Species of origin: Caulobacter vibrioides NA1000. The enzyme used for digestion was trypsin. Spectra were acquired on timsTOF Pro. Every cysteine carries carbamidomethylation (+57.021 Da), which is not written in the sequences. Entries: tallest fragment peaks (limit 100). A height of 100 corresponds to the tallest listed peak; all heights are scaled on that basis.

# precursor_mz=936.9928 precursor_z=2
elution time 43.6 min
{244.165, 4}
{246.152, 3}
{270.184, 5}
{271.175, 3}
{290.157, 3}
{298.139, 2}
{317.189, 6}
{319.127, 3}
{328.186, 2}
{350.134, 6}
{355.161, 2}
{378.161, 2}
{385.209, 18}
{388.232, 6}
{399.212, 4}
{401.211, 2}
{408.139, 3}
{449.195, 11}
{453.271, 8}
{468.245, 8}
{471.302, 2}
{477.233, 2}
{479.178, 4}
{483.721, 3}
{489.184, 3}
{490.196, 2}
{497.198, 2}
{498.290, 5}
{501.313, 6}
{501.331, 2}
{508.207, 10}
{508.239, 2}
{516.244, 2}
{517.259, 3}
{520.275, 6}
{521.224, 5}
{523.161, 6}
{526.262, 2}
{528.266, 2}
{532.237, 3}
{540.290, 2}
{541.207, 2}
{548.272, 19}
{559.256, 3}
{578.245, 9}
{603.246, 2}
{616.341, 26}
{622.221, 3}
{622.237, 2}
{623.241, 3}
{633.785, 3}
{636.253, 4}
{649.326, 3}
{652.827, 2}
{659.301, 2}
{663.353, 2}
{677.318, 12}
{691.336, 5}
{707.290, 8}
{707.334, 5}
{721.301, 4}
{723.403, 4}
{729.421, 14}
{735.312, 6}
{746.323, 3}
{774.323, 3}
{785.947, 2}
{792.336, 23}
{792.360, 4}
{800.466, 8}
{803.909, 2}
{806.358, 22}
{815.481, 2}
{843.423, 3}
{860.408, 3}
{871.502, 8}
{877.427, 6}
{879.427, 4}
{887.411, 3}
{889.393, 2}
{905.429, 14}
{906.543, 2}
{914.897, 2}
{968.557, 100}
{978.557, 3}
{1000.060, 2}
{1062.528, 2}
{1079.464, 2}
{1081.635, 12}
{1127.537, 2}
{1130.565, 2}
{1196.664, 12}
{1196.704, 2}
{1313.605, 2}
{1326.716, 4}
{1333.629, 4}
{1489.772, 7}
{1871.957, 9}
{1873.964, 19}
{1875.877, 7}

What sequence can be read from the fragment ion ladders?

With m/z 936.9928 and charge 2+, the precursor has a neutral mass of 1871.971 Da.

The y ions, taken from the C-terminus, build up from water plus a proton (19.018):
y2 246.152: +227.134 = a gap that could be A + R, or L/I + N, or Q + V
y3 317.189: +71.037 = A
y4 388.232: +71.043 = A
y5 501.313: +113.081 = L/I
y6 616.341: +115.028 = D
y7 729.421: +113.080 = L/I
y8 800.466: +71.045 = A
y9 871.502: +71.036 = A
y10 968.557: +97.055 = P
y11 1081.635: +113.078 = L/I
y12 1196.664: +115.029 = D
End of the y ladder to MH+: 676.31 = a gap that this step does not resolve

b series (read from the N-terminus; start 1.007, a proton):
b 270.184: +269.177 = a gap that could be L/I + R
b 385.209: +115.025 = D
b 548.272: +163.063 = Y
b 677.318: +129.046 = E
b 792.336: +115.018 = D
b 905.429: +113.093 = L/I

From these steps alone: <gap 269.177>DYEDLPAALDLAA<gap 227.134>. L = Leu or Ile.

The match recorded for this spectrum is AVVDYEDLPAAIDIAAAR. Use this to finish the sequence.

269.177: AVV, 269.174 by calculation
227.134: AR, 227.138 by calculation
Whole peptide: calculated 1871.963 Da, measured 1871.971.

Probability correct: 99%
Explained peaks:
y2: 246.152
b3: 270.184
y3: 317.189
b4: 385.209
y4: 388.232
int DYE: 408.139
int PAAID: 468.245
int VVDY: 477.233
y5: 501.313
a5: 520.275
int YEDL: 521.224
b5: 548.272
y6: 616.341
b6-H2O: 659.301
y13^2: 663.353
b6: 677.318
y7: 729.421
b7-H2O: 774.323
b7: 792.336
y8: 800.466
y16-NH3^2: 843.423
y9: 871.502
a8: 877.427
b8-H2O: 887.411
b8: 905.429
y10: 968.557
y11: 1081.635
y12: 1196.664